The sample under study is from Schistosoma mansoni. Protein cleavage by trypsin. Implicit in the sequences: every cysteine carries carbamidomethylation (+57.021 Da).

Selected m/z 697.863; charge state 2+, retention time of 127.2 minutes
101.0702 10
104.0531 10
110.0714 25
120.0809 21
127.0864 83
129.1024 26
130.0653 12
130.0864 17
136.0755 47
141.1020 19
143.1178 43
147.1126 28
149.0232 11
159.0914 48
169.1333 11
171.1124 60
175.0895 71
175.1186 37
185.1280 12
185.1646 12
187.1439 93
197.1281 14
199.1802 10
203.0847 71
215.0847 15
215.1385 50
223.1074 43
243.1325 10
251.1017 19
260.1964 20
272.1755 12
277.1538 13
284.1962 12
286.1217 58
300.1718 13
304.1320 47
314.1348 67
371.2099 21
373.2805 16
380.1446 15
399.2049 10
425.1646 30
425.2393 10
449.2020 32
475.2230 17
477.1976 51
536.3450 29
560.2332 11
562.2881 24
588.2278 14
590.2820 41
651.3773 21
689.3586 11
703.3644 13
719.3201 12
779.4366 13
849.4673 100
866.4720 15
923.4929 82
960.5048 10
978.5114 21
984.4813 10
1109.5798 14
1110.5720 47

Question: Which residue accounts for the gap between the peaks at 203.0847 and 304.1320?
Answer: The step is 101.0473; threonine (T) has residue mass 101.0477 and matches it.

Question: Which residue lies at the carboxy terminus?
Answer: Lysine (K)

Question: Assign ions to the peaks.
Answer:
imm M: 104.0531
y1-H2O: 129.1024
y1-NH3: 130.0864
imm Y: 136.0755
y1: 147.1126
a2: 175.0895
b2: 203.0847
y2: 260.1964
b3-H2O: 286.1217
b3: 304.1320
int(PTD): 314.1348
y3: 373.2805
int(TDY): 380.1446
b4-H2O: 399.2049
y7^2+: 425.2393
int(MTLE): 475.2230
int(PTDY): 477.1976
y4: 536.3450
int(PTDYL): 590.2820
int(PTDYLL): 703.3644
y7: 849.4673
y8-H2O: 960.5048
y8: 978.5114

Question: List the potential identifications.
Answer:
- AMTLEPTDYLLK - very strong, 99%
Probably co-isolated: AVLWGSGAYIISR, 2+, precursor 696.88. Ions: b2 171.1124, y1 175.1186, b3 284.1962, y5 651.3773, y7 779.4366, y8 866.4720, y9 923.4929, y10 1109.5798